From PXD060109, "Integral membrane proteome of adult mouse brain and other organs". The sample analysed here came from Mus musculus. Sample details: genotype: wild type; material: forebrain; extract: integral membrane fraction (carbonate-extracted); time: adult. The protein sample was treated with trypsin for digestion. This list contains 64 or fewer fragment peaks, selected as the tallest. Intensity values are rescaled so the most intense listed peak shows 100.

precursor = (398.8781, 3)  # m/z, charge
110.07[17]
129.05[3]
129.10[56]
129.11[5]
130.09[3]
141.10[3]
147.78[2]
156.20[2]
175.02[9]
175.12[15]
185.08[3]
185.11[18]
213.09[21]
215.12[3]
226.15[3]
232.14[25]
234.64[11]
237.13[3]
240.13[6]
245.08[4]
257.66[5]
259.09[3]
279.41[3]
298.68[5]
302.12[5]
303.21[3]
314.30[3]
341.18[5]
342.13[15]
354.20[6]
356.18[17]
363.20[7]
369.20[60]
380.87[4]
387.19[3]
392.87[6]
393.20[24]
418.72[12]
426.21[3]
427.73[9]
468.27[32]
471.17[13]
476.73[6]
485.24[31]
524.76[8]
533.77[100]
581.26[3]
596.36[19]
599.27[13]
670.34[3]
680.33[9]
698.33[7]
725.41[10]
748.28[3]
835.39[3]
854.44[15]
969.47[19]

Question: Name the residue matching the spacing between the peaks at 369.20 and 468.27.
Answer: The residue matching the gap of 99.07 is valine (V), residue mass 99.07.

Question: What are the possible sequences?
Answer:
- KPDEEKVHGR [99%]

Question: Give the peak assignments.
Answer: 175.12 y1, 232.14 y2, 369.20 y3, 468.27 y4, 234.64 y4++, 596.36 y5, 298.68 y5++, 725.41 y6, 363.20 y6++, 854.44 y7, 427.73 y7++, 969.47 y8, 485.24 y8++, 533.77 y9++, 356.18 y9+++, 226.15 b2, 341.18 b3, 599.27 b5, 215.12 y2-NH3, 354.20 y6-H2O++, 418.72 y7-H2O++, 524.76 y9-H2O++, 392.87 prec-H2O+++, 393.20 prec-NH3+++, 213.09 internal PD, 237.13 internal VH, 245.08 internal DE, 259.09 internal EE, 342.13 internal PDE, 110.07 H immonium, 129.11 R immonium